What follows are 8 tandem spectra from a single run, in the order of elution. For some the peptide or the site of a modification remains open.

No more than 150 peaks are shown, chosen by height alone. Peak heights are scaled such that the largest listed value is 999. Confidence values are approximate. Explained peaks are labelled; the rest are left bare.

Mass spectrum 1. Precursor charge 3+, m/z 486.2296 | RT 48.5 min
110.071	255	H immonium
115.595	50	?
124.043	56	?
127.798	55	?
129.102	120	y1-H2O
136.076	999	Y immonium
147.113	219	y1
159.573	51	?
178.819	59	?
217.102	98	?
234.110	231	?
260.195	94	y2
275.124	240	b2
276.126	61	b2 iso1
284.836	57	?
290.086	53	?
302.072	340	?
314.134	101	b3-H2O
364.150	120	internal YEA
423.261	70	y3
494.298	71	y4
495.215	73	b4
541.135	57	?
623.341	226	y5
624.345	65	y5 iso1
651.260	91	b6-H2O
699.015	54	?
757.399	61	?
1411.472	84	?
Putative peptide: HHGYSSYEAYIK as its M+2 isotope, probability 99%
PTMs: none
Bond coverage: 7 of 11
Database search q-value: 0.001

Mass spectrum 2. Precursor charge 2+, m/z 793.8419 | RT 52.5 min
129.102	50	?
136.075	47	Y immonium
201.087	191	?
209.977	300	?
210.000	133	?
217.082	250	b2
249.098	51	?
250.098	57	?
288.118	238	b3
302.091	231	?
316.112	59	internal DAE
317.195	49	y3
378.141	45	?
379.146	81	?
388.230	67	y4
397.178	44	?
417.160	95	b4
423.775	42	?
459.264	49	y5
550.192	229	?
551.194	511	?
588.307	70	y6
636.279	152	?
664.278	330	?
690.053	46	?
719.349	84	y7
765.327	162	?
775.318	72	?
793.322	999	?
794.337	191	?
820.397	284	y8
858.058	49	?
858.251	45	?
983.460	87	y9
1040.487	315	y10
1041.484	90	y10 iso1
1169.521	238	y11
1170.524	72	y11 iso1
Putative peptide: TDAEEGYTMEAAAAR as its M+1 isotope, probability 99%
PTMs: none
Bond coverage: 11 of 14
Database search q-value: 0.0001

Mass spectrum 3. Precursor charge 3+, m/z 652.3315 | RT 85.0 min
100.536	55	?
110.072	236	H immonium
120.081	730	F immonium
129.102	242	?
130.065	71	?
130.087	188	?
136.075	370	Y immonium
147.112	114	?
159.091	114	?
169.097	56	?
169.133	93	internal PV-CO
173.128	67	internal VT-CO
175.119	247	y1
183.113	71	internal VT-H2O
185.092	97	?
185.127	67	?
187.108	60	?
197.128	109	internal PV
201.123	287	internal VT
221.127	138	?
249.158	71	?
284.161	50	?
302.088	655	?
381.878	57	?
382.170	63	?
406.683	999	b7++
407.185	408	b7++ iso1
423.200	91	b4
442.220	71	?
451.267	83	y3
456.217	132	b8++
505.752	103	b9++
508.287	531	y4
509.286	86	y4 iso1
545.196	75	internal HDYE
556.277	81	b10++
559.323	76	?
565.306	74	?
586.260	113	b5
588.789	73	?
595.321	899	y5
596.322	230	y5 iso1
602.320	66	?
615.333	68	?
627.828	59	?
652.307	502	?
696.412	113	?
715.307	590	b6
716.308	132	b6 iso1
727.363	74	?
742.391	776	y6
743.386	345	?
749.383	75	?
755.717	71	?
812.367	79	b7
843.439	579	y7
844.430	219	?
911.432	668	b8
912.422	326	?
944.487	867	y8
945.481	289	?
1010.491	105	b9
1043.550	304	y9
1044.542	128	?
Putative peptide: IGHDYEPVVTTFSGLYR as its M+1 isotope, probability 99%
PTMs: none
Bond coverage: 12 of 16
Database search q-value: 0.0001

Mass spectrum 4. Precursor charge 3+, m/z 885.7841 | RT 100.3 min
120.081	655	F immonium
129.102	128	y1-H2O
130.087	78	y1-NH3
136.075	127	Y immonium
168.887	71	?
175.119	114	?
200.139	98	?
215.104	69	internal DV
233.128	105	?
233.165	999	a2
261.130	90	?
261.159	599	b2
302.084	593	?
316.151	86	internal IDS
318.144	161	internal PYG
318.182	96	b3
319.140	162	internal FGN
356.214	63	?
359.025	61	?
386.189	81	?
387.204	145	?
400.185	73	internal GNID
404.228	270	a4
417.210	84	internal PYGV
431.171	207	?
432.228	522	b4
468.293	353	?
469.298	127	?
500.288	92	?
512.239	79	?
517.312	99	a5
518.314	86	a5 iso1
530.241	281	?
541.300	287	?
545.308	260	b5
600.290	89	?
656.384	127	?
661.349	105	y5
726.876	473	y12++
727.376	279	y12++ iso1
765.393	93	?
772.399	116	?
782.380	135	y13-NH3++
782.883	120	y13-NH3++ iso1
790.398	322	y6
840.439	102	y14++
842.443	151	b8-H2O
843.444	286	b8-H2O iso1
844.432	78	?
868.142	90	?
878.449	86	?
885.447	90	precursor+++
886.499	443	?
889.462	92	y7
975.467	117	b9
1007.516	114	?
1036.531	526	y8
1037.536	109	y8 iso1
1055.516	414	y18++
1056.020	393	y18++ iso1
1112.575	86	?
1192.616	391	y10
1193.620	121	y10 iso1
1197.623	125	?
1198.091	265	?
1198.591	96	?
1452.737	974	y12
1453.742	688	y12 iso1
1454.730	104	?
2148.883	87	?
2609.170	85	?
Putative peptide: IFGNIDSLDVQPYGVFVEEEQKK as its M+1 isotope, probability 99%
PTMs: none
Bond coverage: 11 of 22
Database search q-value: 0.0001

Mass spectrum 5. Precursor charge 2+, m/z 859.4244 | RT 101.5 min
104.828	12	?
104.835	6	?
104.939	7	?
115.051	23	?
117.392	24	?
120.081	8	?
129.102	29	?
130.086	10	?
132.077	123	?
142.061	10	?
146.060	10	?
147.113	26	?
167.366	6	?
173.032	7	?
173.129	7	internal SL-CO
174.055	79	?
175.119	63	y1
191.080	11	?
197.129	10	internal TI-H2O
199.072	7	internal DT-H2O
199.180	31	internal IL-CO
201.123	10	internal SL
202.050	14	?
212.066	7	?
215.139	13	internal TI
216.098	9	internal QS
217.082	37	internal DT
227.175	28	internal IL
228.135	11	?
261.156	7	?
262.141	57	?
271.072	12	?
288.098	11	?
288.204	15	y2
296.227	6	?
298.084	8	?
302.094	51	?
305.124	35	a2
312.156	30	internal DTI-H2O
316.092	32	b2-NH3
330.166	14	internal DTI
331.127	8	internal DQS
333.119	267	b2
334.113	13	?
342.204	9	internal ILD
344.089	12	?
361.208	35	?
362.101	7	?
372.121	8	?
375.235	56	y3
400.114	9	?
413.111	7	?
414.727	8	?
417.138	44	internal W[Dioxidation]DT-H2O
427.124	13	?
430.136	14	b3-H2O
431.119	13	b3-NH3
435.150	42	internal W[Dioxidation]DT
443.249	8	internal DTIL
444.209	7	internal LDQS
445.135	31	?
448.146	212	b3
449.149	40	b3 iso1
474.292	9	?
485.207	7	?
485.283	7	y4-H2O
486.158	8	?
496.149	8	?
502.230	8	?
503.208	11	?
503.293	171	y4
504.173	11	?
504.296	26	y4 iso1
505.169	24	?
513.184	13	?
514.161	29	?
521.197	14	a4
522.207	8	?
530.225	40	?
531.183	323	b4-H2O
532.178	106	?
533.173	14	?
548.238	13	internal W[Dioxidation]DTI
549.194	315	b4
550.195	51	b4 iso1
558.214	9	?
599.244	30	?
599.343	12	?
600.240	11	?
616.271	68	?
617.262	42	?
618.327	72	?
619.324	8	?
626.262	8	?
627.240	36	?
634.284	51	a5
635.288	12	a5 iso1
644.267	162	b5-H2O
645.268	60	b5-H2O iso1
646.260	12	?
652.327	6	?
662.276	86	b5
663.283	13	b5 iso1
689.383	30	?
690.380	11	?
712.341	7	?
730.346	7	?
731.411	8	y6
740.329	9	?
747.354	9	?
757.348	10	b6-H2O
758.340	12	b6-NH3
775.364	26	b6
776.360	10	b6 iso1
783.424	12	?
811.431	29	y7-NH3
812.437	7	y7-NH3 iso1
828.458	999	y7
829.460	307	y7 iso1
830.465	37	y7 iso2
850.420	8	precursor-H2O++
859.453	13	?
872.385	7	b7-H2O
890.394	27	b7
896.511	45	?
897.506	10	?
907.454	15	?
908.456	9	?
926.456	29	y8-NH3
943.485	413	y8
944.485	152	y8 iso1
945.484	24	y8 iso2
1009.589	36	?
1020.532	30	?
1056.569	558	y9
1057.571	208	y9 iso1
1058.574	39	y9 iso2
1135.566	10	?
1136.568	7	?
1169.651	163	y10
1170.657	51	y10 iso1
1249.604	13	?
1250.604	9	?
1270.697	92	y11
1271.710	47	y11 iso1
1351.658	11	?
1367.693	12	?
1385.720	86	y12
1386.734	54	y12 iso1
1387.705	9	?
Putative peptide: NW[Dioxidation]DTILDPLDQSLR, probability 90%
PTMs: dioxidation on W2
Bond coverage: 11 of 13
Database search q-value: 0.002

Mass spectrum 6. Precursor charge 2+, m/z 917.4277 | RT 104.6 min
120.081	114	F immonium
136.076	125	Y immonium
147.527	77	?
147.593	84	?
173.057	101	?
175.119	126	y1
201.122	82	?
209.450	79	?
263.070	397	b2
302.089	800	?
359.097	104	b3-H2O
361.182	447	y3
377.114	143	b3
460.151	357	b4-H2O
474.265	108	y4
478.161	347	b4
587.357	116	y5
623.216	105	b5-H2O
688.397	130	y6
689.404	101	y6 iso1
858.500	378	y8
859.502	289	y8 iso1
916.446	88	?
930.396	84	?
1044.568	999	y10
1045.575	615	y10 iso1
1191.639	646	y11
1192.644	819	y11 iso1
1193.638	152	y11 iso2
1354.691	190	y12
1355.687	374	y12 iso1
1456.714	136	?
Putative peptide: M[Oxidation]DNTYFGEGLTLLGER as its M+2 isotope, probability 99%
PTMs: oxidation on M1
Bond coverage: 11 of 15
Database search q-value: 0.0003

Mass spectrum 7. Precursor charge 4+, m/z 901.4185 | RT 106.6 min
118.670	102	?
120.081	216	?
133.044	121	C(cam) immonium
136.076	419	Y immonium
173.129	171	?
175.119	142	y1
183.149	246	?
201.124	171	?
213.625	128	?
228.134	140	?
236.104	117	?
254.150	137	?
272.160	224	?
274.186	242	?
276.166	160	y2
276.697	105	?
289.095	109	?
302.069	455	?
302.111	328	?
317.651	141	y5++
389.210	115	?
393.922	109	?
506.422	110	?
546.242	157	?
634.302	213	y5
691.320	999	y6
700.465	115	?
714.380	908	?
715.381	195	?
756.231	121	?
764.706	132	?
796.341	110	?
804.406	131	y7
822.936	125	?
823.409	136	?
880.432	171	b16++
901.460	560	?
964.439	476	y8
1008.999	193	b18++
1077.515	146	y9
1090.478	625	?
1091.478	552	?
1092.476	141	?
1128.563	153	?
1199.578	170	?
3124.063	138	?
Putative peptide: DTLWHSSAHILGQALEQEYGC[Carbamidomethyl]QLC[Carbamidomethyl]IGPC[Carbamidomethyl]TTR as its M+1 isotope, probability 75%; alternatively DTLWHSSAHILGQALEQEYGC[Carbamidomethyl]Q[Deamidated]LC[Carbamidomethyl]IGPC[Carbamidomethyl]TTR, probability 15%
Either deamidation, or the instrument picked a heavier isotope.

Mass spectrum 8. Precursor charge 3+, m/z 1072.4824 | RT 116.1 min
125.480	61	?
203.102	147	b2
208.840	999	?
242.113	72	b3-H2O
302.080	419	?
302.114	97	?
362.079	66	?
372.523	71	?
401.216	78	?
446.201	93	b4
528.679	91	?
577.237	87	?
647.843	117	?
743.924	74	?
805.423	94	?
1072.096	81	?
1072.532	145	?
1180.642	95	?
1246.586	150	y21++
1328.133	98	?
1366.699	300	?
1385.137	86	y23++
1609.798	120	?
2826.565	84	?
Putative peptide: TTGWNYSQNAIIC[Carbamidomethyl]TVEHTAENYTAWQR as its M+1 isotope, probability 35%; alternatively TTGWN[Deamidated]YSQNAIIC[Carbamidomethyl]TVEHTAENYTAWQR, probability 20%; alternatively another sequence or form, probability 45%
Either deamidation, or the instrument picked a heavier isotope.

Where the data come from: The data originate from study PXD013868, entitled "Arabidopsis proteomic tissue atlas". The sample under study is from Arabidopsis thaliana. Tissues homogenized, trypsin digested; full proteome fractionated by hydrophilic strong anion exchange (24 fractions), phosphopeptides IMAC-enriched and basic RP fractionated; native SEC (Superose 6, 80 fractions); DDA on Q Exactive HF. Experimental condition: strain: Columbia-0; genotype: wild type. Proteins were subjected to digestion with trypsin. Peptides were fragmented with HCD and the spectra were recorded on Q Exactive HF.